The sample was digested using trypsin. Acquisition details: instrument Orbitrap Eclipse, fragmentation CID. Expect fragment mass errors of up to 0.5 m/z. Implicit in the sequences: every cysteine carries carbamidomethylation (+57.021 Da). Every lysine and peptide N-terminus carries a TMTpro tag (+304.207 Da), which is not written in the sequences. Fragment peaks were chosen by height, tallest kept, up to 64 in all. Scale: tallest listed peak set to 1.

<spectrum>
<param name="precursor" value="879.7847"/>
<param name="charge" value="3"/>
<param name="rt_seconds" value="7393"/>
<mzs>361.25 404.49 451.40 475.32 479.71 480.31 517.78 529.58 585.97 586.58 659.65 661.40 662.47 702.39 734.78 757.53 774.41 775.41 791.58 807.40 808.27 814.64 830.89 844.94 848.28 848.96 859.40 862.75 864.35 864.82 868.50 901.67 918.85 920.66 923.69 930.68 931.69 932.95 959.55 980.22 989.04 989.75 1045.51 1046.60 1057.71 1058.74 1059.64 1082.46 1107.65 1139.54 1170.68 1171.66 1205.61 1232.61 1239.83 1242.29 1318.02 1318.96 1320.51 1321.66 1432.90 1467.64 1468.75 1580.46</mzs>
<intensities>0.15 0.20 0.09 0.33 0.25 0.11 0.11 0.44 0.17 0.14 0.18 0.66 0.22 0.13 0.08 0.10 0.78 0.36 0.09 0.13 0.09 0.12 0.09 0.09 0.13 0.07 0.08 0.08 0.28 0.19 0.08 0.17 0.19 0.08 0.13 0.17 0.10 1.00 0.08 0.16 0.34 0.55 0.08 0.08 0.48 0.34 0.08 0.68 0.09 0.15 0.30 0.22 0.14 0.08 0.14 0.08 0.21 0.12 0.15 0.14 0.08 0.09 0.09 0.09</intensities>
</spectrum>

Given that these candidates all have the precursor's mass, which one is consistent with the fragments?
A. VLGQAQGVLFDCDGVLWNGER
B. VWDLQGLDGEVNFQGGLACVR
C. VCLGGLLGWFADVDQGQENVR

A
b and y ions matched to peaks: 21 for A, 1 for B and 6 for C.

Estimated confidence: 99%
Labelled peaks:
361.25	y3
404.49	b1
475.32	y4
529.58	b8^2
659.65	b10^2
661.40	y5
662.47	y5 isotope
702.39	b4
734.78	y12^2
757.53	y6-NH3
774.41	y6
775.41	y6 isotope
901.67	b6
923.69	b15-H2O^2
930.68	y8 or a7
932.95	y16^2 or b15^2
959.55	y17-H2O^2
980.22	b16-H2O^2
989.04	b16^2
1045.51	y9
1057.71	b8
1058.74	b8 isotope
1082.46	b17^2
1139.54	b18^2
1170.68	b9
1171.66	b9 isotope
1205.61	y10
1232.61	b20^2
1318.02	b10
1318.96	b10 isotope
1320.51	y11
1321.66	y11 isotope
1432.90	b11
1467.64	y12
1468.75	y12 isotope